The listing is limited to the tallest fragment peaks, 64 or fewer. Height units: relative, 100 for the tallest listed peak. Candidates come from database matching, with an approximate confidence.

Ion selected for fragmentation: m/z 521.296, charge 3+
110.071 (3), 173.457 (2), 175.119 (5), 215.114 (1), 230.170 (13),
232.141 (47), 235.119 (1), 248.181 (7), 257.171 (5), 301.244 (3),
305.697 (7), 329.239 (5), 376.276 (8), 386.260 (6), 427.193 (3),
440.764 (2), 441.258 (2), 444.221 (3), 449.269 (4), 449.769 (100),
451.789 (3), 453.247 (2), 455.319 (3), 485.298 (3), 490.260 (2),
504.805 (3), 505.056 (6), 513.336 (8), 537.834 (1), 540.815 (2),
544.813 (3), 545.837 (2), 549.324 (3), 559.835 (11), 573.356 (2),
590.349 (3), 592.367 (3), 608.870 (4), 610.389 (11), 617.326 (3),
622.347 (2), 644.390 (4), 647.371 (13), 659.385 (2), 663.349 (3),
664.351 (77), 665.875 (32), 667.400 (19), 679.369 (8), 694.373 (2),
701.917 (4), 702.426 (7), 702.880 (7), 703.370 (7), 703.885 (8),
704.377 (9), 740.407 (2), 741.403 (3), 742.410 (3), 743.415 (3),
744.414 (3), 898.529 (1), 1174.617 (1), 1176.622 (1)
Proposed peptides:
* (tmt)-VGYDPK(tmt)PDGR (confidence 0.99)
Mods: a TMT 6/10/11-plex tag on the N-terminus and a TMT 6/10/11-plex tag on K6 | Chemical formula: C64[13C]8H114N16[15N]2O20 | Theoretical neutral mass: 1560.8666 Da | Bond coverage: 7 of 9 | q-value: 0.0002 | From protein: Mitochondrial thiamine pyrophosphate carrier (SLC25A19, Q9HC21) | Organism: Homo sapiens
Assigned peaks: y1 = 175.119; y2 = 232.141; y4 = 444.221; y6 = 898.529; y6 2+ = 449.769; y8 = 1176.622; y9 2+ = 617.326; b1 = 329.239; b2 = 386.260; b3 = 549.324; b4 = 664.351; b6 2+ = 559.835; b8 2+ = 665.875; y2-NH3 = 215.114; y4-NH3 = 427.193; y6-H2O 2+ = 440.764; y6-NH3 2+ = 441.258; a1 = 301.244; int PK(tmt) = 455.319; int DPK(tmt)P = 667.400; cleaved tag = 230.170

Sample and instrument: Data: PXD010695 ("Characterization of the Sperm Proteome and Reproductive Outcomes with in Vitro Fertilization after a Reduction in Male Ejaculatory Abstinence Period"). Origin (species): Homo sapiens. Sample details: material: sperm from semen; clinical group: normal. Proteolysis was carried out with trypsin. The mass spectrometer used was Orbitrap Fusion, with HCD as the fragmentation method.